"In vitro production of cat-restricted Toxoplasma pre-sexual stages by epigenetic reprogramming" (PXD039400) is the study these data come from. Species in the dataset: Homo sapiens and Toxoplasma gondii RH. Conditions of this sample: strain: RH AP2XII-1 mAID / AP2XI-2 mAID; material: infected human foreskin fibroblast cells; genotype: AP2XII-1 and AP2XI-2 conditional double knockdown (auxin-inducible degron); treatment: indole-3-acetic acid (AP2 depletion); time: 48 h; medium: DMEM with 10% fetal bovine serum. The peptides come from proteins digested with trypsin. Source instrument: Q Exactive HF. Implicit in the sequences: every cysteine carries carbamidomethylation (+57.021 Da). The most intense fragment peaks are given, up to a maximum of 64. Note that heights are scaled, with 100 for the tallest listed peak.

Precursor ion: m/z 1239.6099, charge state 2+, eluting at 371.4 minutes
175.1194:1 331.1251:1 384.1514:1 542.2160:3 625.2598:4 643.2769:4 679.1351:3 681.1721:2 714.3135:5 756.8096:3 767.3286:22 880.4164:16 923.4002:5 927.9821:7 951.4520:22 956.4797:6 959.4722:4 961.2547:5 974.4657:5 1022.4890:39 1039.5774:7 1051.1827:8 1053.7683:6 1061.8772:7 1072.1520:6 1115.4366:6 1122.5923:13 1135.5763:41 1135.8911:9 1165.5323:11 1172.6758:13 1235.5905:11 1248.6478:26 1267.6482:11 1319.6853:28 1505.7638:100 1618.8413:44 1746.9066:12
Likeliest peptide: TASAGDSAAQLGEAILAALGSGEFDR
Probability correct: 0.90
Formula: C104H168N30O40 | Calculated mass: 2477.2034 Da | Precursor error: +0.7 ppm | Matched intensity: 70% | Bonds covered: 11 of 25 | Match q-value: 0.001 | Taxon: Toxoplasma gondii | Precursor neutral mass: 2477.205 Da | Specificity: one end was not made by the enzyme | Residues whose order the peaks leave open: T1-A9, G12-E13, G20-D25
Interpreted peaks:
175.1194 y1
331.1251 internal SAGD
643.2769 b8-H2O
714.3135 b9-H2O
767.3286 y7
880.4164 y8
951.4520 y9
1022.4890 y10
1135.5763 y11
1248.6478 y12
1319.6853 y13
1505.7638 y15
1618.8413 y16
1746.9066 y17